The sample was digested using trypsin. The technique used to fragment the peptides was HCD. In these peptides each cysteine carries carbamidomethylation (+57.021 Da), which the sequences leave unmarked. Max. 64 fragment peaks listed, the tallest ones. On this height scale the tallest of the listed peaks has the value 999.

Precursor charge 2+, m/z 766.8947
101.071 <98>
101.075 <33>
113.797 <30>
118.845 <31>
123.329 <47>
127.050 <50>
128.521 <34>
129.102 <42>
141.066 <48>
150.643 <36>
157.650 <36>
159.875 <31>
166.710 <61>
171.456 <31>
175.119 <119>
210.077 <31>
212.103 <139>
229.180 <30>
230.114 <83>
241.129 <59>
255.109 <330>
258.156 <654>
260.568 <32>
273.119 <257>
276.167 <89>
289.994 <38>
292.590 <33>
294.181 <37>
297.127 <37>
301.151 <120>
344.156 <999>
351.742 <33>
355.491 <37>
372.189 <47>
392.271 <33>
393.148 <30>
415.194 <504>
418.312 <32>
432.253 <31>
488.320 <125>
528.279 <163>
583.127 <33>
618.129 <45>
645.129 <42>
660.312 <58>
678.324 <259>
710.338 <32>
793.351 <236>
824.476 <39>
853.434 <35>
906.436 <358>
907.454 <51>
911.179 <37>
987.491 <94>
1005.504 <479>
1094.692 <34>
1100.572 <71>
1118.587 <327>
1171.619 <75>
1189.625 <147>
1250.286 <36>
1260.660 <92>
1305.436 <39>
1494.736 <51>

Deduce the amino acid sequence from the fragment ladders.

Precursor record: m/z 766.8947 | charge 2+ | neutral mass 1531.775 Da.

y series, read from the C-terminus, beginning at water plus a proton (19.018):
y1 175.119: +156.101 = R
y2 276.167: +101.048 = T
y ion 678.324: +402.157 = an unassigned stretch
y ion 793.351: +115.027 = D
y ion 906.436: +113.085 = L/I
y ion 1005.504: +99.068 = V
y ion 1118.587: +113.083 = L/I
y ion 1189.625: +71.038 = A
y ion 1260.660: +71.035 = A
What is left from the last y ion to MH+: 272.12 = an unassigned stretch

b ladder as read from the N-terminus, with a proton (1.007) as the base:
b ion 273.119: +272.112 = an unassigned stretch
b ion 344.156: +71.037 = A
b ion 415.194: +71.038 = A
b ion 528.279: +113.085 = L/I

Partial sequence: <272.112>AALVLD<402.157>TR. I and L are not distinguished.

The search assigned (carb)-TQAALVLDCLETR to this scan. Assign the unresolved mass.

(carb)-TQ accounts for the 272.112 gap (calc. 272.112).
C(cam)LE accounts for the 402.157 gap (calc. 402.157).
Calculated mass 1531.766 Da; observed 1531.775 Da.

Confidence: 99%
Fragment ions:
ion	m/z
imm. Q	101.071
y_1	175.119
b_2-H2O	255.109
y_2-H2O	258.156
b_2	273.119
y_2	276.167
b_3	344.156
b_4	415.194
b_5	528.279
y_5-H2O	660.312
y_5	678.324
y_6	793.351
y_7	906.436
y_8-H2O	987.491
y_8	1005.504
y_9-H2O	1100.572
y_9	1118.587
y_10-H2O	1171.619
y_10	1189.625
y_11	1260.660